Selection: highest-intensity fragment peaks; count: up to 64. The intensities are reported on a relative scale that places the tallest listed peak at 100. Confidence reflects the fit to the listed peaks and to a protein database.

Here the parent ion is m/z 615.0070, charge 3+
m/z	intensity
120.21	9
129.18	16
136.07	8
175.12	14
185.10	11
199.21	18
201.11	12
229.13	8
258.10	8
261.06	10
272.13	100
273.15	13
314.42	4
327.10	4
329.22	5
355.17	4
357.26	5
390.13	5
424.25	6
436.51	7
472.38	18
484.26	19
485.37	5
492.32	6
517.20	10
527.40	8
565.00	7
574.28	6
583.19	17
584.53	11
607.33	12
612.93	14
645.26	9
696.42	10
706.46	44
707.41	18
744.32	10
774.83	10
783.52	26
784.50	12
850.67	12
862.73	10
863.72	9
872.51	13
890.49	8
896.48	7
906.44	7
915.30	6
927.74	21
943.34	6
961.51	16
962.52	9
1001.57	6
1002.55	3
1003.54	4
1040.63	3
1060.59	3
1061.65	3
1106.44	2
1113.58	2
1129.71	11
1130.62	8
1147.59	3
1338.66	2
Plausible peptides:
* HLQLDVPSAVSLVPDPR	0.99
Modifications: none
Theoretical neutral mass: 1841.9999 Da
Error: -0.4 ppm
Intensity explained: 51%
Bond coverage: 12 of 16
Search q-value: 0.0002
Order not shown by the fragments: H1-L4, P14-D15
Ions assigned: y1 (175.12) | y2 (272.13) | y4 (484.26) | y5 (583.19) | y6 (696.42) | y7 (783.52) | y10 (1040.63) | b4 (492.32) | b5 (607.33) | b6 (706.46) | b8 (890.49) | b9 (961.51) | b10 (1060.59) | b11 (1147.59) | b11(2+) (574.28) | b8-H2O (872.51) | b9-H2O(2+) (472.38) | y4 iso1 (485.37) | b6 iso1 (707.41) | y7 iso1 (784.50) | b9 iso1 (962.52)

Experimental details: The sample analysed here came from Mus musculus. The proteins were cleaved with trypsin. The mass spectrometer used was Orbitrap Fusion, with HCD as the fragmentation method. Fragment tolerance: 0.5 m/z.